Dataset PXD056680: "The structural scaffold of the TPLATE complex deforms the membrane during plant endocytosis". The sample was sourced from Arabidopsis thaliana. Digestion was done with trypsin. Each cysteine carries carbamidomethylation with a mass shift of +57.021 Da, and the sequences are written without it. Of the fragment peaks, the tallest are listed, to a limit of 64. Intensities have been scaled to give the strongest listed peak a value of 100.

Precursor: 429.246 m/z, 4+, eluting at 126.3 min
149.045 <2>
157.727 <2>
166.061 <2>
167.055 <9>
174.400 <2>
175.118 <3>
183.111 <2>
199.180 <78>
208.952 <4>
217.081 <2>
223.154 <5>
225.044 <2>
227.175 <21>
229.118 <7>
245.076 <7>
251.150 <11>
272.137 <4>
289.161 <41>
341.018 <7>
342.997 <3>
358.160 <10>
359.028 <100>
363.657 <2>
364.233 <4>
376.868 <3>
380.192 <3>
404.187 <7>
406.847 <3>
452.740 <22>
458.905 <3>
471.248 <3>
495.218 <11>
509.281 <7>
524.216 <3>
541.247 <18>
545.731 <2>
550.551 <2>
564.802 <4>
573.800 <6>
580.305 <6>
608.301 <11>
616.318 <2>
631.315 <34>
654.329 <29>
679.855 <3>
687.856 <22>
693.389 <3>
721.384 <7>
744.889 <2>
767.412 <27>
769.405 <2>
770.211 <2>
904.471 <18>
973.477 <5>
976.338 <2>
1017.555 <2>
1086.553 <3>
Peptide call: LLIIDEIHLLHDNR
Match confidence: 0.99
Mods: none; Explained intensity: 68%; Bonds covered: 12 of 13; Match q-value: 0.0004; Measured neutral mass: 1712.955 Da
Peak identities:
149.045 <2> ?
157.727 <2> ?
166.061 <2> ?
167.055 <9> ?
174.400 <2> ?
175.118 <3> y1
183.111 <2> ?
199.180 <78> a2
208.952 <4> ?
217.081 <2> internal-DE-28
223.154 <5> internal-IH-28
225.044 <2> ?
227.175 <21> b2
229.118 <7> internal-ID
245.076 <7> internal-DE
251.150 <11> internal-IH
272.137 <4> y2-17
289.161 <41> y2
341.018 <7> ?
342.997 <3> ?
358.160 <10> internal-IDE
359.028 <100> ?
363.657 <2> ?
364.233 <4> internal-IHL
376.868 <3> ?
380.192 <3> internal-EIH
404.187 <7> y3
406.847 <3> ?
452.740 <22> y7^2
458.905 <3> y11^3
471.248 <3> ?
495.218 <11> internal-DEIH
509.281 <7> y8^2
524.216 <3> y4-17
541.247 <18> y4
545.731 <2> ?
550.551 <2> ?
564.802 <4> y9-18^2
573.800 <6> y9^2
580.305 <6> ?
608.301 <11> ?
616.318 <2> ?
631.315 <34> y10^2
654.329 <29> y5
679.855 <3> ?
687.856 <22> y11^2
693.389 <3> ?
721.384 <7> ?
744.889 <2> ?
767.412 <27> y6
769.405 <2> ?
770.211 <2> ?
904.471 <18> y7
973.477 <5> ?
976.338 <2> ?
1017.555 <2> y8
1086.553 <3> ?